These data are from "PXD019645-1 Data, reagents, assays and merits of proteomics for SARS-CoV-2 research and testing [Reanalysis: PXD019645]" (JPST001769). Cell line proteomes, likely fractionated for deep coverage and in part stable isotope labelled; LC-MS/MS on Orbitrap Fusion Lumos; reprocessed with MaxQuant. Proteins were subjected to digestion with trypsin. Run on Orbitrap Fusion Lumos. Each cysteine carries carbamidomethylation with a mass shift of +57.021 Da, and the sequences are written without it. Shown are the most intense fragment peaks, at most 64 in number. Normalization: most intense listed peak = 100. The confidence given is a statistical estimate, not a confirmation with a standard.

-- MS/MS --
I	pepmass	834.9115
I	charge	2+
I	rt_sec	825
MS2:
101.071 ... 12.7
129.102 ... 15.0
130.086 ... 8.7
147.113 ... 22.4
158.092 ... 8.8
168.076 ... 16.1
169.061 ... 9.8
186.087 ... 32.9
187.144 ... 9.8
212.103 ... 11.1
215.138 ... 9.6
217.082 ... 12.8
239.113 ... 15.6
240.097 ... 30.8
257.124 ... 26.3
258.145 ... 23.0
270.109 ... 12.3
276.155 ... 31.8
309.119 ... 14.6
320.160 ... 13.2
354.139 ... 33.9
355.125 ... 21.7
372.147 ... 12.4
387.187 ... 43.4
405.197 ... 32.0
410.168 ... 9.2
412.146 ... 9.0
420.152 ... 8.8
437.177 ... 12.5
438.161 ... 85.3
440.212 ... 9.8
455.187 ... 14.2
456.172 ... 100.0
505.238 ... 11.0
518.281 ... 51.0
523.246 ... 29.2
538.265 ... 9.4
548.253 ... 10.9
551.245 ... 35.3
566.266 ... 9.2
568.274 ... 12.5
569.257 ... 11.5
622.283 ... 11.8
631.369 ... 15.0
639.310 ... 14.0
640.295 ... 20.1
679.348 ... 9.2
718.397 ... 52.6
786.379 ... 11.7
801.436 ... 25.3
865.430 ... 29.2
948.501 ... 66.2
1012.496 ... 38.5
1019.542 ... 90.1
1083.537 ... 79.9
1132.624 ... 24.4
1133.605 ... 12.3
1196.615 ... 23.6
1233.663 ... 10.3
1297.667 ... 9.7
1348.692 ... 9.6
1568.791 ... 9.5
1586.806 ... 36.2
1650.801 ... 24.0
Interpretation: QGADTLAFM[Oxidation]SLLEEK (prob. 99%)
Modified residues: oxidation on M9; Elemental formula: C72H117N17O26S; Precursor mass error: +0.5 ppm; Matched intensity: 74%; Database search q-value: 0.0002; Observed mass: 1667.808 Da
Fragment annotation:
101.07,a1
129.10,y1-H2O
130.09,y1-NH3
147.11,y1
158.09,a2
168.08,b2-H2O
169.06,b2-NH3
186.09,b2
187.14,int TL-CO
215.14,int TL
217.08,int DT
239.11,b3-H2O
240.10,b3-NH3
257.12,b3
258.15,y2-H2O
276.16,y2
354.14,b4-H2O
355.13,b4-NH3
372.15,b4
387.19,y3-H2O
405.20,y3
455.19,b5-H2O
456.17,b5-NH3
518.28,y4
568.27,b6-H2O
569.26,b6-NH3
631.37,y5
639.31,b7-H2O
640.30,b7-NH3
718.40,y6
786.38,b8-H2O
801.44,y7-CH4SO
865.43,y7
948.50,y8-CH4SO
1012.50,y8
1019.54,y9-CH4SO
1083.54,y9
1132.62,y10-CH4SO
1196.62,y10
1233.66,y11-CH4SO
1297.67,y11
1348.69,y12-CH4SO